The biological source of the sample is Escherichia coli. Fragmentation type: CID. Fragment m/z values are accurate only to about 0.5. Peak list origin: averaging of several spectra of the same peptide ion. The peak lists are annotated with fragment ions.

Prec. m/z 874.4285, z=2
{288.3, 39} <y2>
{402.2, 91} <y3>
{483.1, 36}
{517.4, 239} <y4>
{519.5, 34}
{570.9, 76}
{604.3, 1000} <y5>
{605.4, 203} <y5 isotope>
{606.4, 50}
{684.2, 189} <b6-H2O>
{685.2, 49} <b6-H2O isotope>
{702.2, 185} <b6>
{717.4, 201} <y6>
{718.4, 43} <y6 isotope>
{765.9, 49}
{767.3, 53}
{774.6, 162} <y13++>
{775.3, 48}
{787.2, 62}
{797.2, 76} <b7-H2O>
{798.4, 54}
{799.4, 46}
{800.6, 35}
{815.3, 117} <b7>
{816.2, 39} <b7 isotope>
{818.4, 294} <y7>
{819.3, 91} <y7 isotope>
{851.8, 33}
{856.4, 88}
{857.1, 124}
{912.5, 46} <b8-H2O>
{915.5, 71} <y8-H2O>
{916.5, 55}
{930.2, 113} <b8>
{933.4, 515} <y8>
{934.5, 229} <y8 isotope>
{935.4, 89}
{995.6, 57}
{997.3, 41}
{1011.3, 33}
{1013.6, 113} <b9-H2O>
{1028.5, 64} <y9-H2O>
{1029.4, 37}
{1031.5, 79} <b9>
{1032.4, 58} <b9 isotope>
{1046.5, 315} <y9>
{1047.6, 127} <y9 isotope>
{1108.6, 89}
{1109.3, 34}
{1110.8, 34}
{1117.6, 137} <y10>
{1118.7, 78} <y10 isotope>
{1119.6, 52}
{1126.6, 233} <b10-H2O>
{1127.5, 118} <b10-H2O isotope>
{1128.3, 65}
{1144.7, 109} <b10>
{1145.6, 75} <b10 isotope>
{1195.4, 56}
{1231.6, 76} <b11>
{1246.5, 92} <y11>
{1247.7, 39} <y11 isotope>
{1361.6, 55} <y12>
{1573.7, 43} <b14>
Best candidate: ISWDEALDTISDNLR (99%)
Modified residues: none
Formula: C75H118N20O28
Calculated monoisotopic mass: 1746.8424 Da
Intensity explained: 80%
Source protein: Probable dimethyl sulfoxide reductase chain YnfF (ynfF, P77783)
Organism: Escherichia coli